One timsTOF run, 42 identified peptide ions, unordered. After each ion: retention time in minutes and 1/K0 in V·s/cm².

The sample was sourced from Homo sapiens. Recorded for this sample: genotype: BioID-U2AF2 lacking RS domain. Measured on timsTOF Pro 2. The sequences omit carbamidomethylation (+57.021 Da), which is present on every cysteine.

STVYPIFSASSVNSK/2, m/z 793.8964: 65.6 min, 1/K0 1.060
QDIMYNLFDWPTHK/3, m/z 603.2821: 87.1 min, 1/K0 0.881
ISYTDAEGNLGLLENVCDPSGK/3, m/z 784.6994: 81.5 min, 1/K0 0.935
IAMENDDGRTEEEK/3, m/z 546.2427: 27.7 min, 1/K0 0.846
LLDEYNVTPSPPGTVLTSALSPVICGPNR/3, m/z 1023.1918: 97.9 min, 1/K0 1.088
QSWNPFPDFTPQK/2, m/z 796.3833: 80.1 min, 1/K0 1.043
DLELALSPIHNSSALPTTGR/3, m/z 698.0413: 76.2 min, 1/K0 1.018
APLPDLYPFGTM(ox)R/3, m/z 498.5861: 79.8 min, 1/K0 0.821
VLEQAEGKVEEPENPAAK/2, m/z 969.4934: 43.2 min, 1/K0 1.174
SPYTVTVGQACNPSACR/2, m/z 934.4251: 49.8 min, 1/K0 1.125
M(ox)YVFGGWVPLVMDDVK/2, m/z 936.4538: 100.8 min, 1/K0 1.159
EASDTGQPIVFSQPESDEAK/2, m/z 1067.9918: 57.9 min, 1/K0 1.194
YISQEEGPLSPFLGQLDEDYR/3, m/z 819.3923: 95.1 min, 1/K0 0.950
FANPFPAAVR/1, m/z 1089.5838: 63.6 min, 1/K0 1.404
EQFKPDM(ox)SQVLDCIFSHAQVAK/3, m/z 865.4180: 77.5 min, 1/K0 1.091
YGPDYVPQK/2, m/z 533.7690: 39.3 min, 1/K0 0.906
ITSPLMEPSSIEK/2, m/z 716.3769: 61.7 min, 1/K0 1.032
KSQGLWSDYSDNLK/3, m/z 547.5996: 56.8 min, 1/K0 0.843
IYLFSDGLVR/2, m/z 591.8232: 78.5 min, 1/K0 0.938
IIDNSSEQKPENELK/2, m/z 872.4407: 34.7 min, 1/K0 1.101
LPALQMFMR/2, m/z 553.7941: 81.0 min, 1/K0 0.889
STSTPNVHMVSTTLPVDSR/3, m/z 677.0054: 59.1 min, 1/K0 0.905
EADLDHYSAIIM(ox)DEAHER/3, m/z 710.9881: 61.7 min, 1/K0 0.981
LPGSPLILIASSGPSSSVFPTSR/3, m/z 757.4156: 95.5 min, 1/K0 0.998
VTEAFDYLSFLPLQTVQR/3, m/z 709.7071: 102.0 min, 1/K0 0.986
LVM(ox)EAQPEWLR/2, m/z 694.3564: 61.6 min, 1/K0 0.971
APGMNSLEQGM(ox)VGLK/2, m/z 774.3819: 58.0 min, 1/K0 1.063
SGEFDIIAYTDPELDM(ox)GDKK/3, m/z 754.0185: 79.8 min, 1/K0 0.972
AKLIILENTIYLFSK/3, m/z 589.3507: 91.9 min, 1/K0 0.893
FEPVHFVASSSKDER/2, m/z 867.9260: 44.3 min, 1/K0 1.177
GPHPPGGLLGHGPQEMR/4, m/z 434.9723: 43.8 min, 1/K0 0.807
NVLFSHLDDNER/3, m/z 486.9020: 53.8 min, 1/K0 0.789
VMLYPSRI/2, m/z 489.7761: 60.8 min, 1/K0 0.870
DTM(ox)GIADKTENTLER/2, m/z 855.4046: 43.9 min, 1/K0 1.099
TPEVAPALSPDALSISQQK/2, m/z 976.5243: 73.0 min, 1/K0 1.169
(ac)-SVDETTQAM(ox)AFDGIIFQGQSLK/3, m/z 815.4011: 91.5 min, 1/K0 1.059
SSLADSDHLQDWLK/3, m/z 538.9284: 69.2 min, 1/K0 0.852
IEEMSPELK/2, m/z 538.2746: 46.9 min, 1/K0 0.897
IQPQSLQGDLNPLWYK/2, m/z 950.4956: 80.6 min, 1/K0 1.147
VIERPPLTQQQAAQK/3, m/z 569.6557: 36.4 min, 1/K0 0.854
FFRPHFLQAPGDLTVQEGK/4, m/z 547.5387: 68.0 min, 1/K0 0.895
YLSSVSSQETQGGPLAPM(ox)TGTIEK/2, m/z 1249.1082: 60.5 min, 1/K0 1.311